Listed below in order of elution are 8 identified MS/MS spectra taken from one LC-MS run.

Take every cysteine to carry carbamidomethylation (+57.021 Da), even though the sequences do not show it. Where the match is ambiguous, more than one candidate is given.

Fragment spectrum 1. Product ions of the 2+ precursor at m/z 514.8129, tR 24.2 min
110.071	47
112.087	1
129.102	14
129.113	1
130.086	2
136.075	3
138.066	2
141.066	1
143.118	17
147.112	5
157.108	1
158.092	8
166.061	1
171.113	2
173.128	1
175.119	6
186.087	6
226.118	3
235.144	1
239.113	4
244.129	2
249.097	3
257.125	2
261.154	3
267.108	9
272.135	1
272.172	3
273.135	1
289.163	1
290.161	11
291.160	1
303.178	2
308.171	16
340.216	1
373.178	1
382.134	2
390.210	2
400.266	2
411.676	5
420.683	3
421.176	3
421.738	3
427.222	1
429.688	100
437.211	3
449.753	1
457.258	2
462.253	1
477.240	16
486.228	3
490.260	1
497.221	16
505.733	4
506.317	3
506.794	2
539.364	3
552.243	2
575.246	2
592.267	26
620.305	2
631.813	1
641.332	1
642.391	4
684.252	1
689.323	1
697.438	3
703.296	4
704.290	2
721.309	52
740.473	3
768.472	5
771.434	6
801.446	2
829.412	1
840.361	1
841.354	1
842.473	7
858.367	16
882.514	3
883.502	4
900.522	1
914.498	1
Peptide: RVALVTGANK - strong
Molecular formula: C44H81N15O13
Monoisotopic mass: 1027.6138 Da
Mass error: -2.5 ppm
Observed mass: 1027.611 Da
Assignments: 147.112 [y1]; 261.154 [y2]; 490.260 [y5]; 539.364 [b5]; 697.438 [b7]; 768.472 [b8]; 882.514 [b9]; 129.102 [y1-H2O]; 130.086 [y1-NH3]; 244.129 [y2-NH3]; 340.216 [b7-H2O²⁺]; 129.113 [a1]; 740.473 [a8]; 112.087 [R-NH3 immonium]
Likely co-fragmented peptide: NAAEELKPR, 2+, precursor 514.28. Ions: 175.119 [y1]; 186.087 [b2]; 257.125 [b3]; 272.172 [y2]; 400.266 [y3]; 642.391 [y5]; 771.434 [y6]; 842.473 [y7]

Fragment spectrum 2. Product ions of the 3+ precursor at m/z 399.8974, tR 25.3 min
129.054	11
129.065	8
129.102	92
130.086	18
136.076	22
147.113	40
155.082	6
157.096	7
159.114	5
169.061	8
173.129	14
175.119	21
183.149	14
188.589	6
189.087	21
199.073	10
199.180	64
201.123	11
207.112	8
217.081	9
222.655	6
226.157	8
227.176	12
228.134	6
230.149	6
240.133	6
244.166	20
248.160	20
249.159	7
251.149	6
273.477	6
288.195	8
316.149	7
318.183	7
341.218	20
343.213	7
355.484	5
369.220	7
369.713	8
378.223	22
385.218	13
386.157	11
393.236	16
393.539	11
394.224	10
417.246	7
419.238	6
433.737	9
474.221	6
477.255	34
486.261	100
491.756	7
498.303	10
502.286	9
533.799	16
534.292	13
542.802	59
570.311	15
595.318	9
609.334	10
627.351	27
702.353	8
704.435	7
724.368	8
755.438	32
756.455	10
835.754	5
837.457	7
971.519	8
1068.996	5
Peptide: LLSEKEIHTK - very strong
Molecular formula: C53H92N14O17
Monoisotopic mass: 1196.6765 Da
Mass error: -5.1 ppm
Observed mass: 1196.670 Da
Assignments: 147.113 [y1]; 248.160 [y2]; 385.218 [y3]; 498.303 [y4]; 627.351 [y5]; 755.438 [y6]; 378.223 [y6²⁺]; 971.519 [y8]; 486.261 [y8²⁺]; 542.802 [y9²⁺]; 227.176 [b2]; 129.102 [y1-H2O]; 130.086 [y1-NH3]; 230.149 [y2-H2O]; 609.334 [y5-H2O]; 369.220 [y6-H2O²⁺]; 369.713 [y6-NH3²⁺]; 433.737 [y7-H2O²⁺]; 477.255 [y8-H2O²⁺]; 533.799 [y9-H2O²⁺]; 534.292 [y9-NH3²⁺]; 199.180 [a2]; 394.224 [prec-NH3³⁺]; 173.129 [int LS-CO]; 189.087 [int SE-CO]; 199.073 [int SE-H2O]; 201.123 [int LS]; 217.081 [int SE]; 251.149 [int IH]; 474.221 [int SEKE]

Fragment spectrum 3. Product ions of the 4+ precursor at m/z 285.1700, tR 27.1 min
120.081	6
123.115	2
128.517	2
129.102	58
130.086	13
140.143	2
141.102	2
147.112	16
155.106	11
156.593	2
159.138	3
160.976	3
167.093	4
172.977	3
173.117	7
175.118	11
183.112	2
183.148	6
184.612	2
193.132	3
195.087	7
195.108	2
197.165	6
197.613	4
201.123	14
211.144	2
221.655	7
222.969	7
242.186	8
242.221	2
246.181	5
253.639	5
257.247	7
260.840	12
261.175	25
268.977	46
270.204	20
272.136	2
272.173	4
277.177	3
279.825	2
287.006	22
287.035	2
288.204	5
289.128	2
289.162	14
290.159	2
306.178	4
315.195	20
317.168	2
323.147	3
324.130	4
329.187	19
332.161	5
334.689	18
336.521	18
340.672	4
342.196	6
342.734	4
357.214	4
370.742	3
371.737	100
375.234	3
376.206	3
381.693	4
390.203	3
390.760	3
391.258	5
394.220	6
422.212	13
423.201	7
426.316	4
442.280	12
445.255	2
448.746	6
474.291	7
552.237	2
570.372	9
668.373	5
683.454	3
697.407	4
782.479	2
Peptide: LKDIGHEVVK - strong
Molecular formula: C51H88N14O15
Monoisotopic mass: 1136.6554 Da
Mass error: -3.9 ppm
Observed mass: 1136.651 Da
Assignments: 147.112 [y1]; 246.181 [y2]; 474.291 [y4]; 306.178 [y5²⁺]; 668.373 [y6]; 334.689 [y6²⁺]; 448.746 [y8²⁺]; 342.196 [y9³⁺]; 242.186 [b2]; 357.214 [b3]; 129.102 [y1-H2O]; 130.086 [y1-NH3]

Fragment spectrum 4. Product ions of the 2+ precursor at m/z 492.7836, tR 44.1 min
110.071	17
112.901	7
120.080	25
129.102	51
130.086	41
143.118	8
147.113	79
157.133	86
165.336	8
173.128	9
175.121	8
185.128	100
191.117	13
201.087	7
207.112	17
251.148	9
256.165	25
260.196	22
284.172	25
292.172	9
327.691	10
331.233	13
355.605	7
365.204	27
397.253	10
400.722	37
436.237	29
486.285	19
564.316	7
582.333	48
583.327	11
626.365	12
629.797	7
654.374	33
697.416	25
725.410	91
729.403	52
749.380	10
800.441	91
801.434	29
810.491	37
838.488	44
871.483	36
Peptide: LAAFGQLHK - very strong
Molecular formula: C46H73N13O11
Monoisotopic mass: 983.5553 Da
Mass error: -2.6 ppm
Observed mass: 983.553 Da
Assignments: 147.113 [y1]; 284.172 [y2]; 397.253 [y3]; 582.333 [y5]; 729.403 [y6]; 365.204 [y6²⁺]; 800.441 [y7]; 400.722 [y7²⁺]; 871.483 [y8]; 436.237 [y8²⁺]; 185.128 [b2]; 256.165 [b3]; 129.102 [y1-H2O]; 130.086 [y1-NH3]; 157.133 [a2]; 251.148 [int LH]; 110.071 [H immonium]; 120.080 [F immonium]
Likely co-fragmented peptide: RMVVPAALK, 2+, precursor 492.80. Ions: 260.196 [y2]; 331.233 [y3]; 486.285 [b4]; 654.374 [b6]; 725.410 [b7]

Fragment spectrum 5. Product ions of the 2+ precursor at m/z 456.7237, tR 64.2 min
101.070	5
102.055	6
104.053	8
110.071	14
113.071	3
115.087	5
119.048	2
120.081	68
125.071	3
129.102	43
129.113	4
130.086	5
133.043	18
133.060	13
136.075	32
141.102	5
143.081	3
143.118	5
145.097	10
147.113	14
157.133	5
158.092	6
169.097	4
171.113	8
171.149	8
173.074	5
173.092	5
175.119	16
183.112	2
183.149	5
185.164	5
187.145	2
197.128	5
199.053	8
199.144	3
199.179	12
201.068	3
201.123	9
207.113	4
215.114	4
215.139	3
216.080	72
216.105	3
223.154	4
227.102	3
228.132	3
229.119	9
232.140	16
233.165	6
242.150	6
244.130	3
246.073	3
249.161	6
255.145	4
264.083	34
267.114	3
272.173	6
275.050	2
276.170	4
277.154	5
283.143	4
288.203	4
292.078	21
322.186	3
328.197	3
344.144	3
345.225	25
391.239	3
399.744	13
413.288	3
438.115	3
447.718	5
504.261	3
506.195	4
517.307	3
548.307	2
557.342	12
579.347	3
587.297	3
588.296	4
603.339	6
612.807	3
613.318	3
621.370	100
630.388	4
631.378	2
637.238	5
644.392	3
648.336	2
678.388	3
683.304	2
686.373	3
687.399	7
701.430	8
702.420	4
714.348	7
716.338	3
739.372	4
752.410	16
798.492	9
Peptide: CMYLIGR - very strong
Molecular formula: C39H65N11O10S2
Monoisotopic mass: 911.4357 Da
Mass error: -3.2 ppm
Observed mass: 911.433 Da
Assignments: 175.119 [y1]; 232.140 [y2]; 345.225 [y3]; 621.370 [y5]; 752.410 [y6]; 292.078 [b2]; 158.092 [y1-NH3]; 215.114 [y2-NH3]; 328.197 [y3-NH3]; 133.043 [a1]; 264.083 [a2]; 447.718 [prec-H2O²⁺]; 104.053 [M immonium]; 129.113 [R immonium]; 136.075 [Y immonium]

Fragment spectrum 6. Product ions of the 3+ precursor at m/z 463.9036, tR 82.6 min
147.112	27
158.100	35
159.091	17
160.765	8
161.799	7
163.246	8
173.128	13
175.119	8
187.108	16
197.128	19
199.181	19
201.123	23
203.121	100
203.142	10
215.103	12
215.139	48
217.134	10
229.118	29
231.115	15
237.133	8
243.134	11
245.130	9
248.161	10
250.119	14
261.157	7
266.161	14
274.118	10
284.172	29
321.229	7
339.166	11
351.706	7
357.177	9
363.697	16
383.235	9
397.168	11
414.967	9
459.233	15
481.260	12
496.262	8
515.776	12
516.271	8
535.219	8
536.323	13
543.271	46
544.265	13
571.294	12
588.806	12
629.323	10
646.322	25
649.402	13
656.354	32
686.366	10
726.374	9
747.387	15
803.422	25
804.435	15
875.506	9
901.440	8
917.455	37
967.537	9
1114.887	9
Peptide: MVEINFLCVHK - very strong
Molecular formula: C62H100N16O16S2
Monoisotopic mass: 1388.6945 Da
Mass error: -3.9 ppm
Observed mass: 1388.689 Da
Assignments: 147.112 [y1]; 284.172 [y2]; 383.235 [y3]; 543.271 [y4]; 656.354 [y5]; 803.422 [y6]; 917.455 [y7]; 459.233 [y7²⁺]; 515.776 [y8²⁺]; 231.115 [b2]; 266.161 [y2-H2O]; 571.294 [y9-H2O²⁺]; 203.121 [a2]; 339.166 [int EIN-H2O]; 357.177 [int EIN]

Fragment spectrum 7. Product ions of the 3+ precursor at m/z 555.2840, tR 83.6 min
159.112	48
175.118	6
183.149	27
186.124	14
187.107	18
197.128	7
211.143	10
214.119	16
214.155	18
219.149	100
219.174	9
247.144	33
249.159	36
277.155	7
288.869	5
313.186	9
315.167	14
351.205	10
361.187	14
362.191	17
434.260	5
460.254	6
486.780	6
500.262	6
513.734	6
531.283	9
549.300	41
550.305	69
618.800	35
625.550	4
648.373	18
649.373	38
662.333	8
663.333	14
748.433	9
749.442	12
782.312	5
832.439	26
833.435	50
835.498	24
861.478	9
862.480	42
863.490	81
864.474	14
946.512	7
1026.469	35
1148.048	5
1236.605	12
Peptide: SVQIPIYDFTTHSR - strong
Molecular formula: C75H114N20O23
Monoisotopic mass: 1662.8366 Da
Mass error: -3.8 ppm
Observed mass: 1662.830 Da
Assignments: 175.118 [y1]; 500.262 [y4]; 1026.469 [y8]; 513.734 [y8²⁺]; 1236.605 [y10]; 618.800 [y10²⁺]; 187.107 [b2]; 315.167 [b3]; 159.112 [a2]
Likely co-fragmented peptide: FVNVVPTFGK, 2+, precursor 554.31. Ions: 247.144 [b2]; 351.205 [y3]; 361.187 [b3]; 460.254 [b4]; 549.300 [y5]; 648.373 [y6]; 861.478 [y8]

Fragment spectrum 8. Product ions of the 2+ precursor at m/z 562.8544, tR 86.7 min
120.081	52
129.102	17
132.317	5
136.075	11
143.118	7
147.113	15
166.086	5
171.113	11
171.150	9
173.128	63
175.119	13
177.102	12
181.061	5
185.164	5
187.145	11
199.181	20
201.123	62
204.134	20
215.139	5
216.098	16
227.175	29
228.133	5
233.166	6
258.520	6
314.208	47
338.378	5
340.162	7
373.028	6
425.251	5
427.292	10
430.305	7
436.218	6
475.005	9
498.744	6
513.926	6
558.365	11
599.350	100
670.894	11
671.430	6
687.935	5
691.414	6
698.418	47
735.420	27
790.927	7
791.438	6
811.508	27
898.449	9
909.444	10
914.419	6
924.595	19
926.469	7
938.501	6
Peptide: SLLLVPNGALK - very strong
Molecular formula: C52H93N13O14
Monoisotopic mass: 1123.6965 Da
Mass error: -2.0 ppm
Observed mass: 1123.694 Da
Assignments: 147.113 [y1]; 599.350 [y6]; 698.418 [y7]; 811.508 [y8]; 924.595 [y9]; 201.123 [b2]; 314.208 [b3]; 427.292 [b4]; 129.102 [y1-H2O]; 173.128 [a2]; 199.181 [int LL-CO]; 227.175 [int LL]; 340.162 [int PNGA]

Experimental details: organism=Cricetulus griseus. Sample details: strain: CHO-K1 (monoclonal antibody producing); material: cells; medium: SFM-II; treatment: 37 °C (no shift). The digestion used trypsin. Fragmentation was carried out by HCD, with Orbitrap Eclipse as the instrument.